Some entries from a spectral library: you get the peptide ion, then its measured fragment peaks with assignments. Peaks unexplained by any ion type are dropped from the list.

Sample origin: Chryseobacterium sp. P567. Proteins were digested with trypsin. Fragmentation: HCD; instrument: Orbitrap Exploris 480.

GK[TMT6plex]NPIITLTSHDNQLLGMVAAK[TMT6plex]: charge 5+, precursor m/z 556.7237
110.071 = 0.08 Imm-H
230.170 = 0.18 cleaved tag
288.135 = 0.06 internal GMV
305.181 = 0.06 b4-17^2+
313.695 = 0.18 b4^2+
361.724 = 0.06 b5-17^2+
370.237 = 0.07 b5^2+
376.275 = 0.63 y1
415.286 = 0.23 b2
426.779 = 0.07 b6^2+
447.313 = 0.89 y2
501.336 = 0.05 a3
518.349 = 1.00 y3
529.331 = 0.60 b3
583.653 = 0.05 b14^3+
617.418 = 0.17 y4
739.465 = 0.06 b5
753.926 = 0.05 b12^2+
805.479 = 0.09 y6
810.948 = 0.12 b13^2+
866.466 = 0.10 b14-17^2+
874.977 = 0.44 b14^2+
923.007 = 0.07 b15-17^2+
931.519 = 0.17 b15^2+
1016.573 = 0.10 b17^2+
How sure: 99%